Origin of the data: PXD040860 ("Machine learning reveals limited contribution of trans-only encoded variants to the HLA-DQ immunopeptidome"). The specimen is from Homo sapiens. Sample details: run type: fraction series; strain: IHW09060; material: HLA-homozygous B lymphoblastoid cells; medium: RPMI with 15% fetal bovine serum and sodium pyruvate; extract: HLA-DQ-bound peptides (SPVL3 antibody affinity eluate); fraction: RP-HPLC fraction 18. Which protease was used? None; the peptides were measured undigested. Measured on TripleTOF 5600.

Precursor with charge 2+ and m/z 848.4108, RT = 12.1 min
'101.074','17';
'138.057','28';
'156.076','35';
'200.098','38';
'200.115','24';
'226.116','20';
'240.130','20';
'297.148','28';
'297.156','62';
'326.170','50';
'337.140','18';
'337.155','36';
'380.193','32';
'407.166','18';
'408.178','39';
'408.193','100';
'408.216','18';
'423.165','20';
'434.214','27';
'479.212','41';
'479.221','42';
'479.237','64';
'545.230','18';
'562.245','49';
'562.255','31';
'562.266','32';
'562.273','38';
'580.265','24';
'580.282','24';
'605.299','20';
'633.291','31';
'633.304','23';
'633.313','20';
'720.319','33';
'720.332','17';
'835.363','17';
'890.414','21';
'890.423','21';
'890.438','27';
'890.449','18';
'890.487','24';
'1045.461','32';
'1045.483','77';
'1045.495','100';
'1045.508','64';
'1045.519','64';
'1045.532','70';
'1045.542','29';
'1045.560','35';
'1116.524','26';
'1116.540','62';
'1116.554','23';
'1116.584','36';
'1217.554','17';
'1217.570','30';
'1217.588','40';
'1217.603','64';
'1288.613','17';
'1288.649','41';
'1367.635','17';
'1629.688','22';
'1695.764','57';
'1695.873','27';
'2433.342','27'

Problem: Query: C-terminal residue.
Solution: The residue is histidine (H).

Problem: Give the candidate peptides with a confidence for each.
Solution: (-17.03)-QPAQATAPLDSGYEKH (confidence 98%)

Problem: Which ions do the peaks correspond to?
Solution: {"imm. Q": 101.07, "y(1)": 156.08, "internal PAQ": 297.16, "internal PLD": 326.17, "a(4)": 380.19, "b(4)": 408.19, "b(5)": 479.22, "b(6)-H2O": 562.27, "b(6)": 580.27, "internal PLDSGY": 633.29, "y(5)": 633.30, "y(6)": 720.33, "y(7)": 835.36, "y(9)": 1045.50, "y(10)": 1116.52, "y(11)": 1217.59, "y(12)": 1288.61}

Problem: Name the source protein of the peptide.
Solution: Interleukin-27 receptor subunit alpha (IL27RA, Q6UWB1), residues 601 to 616.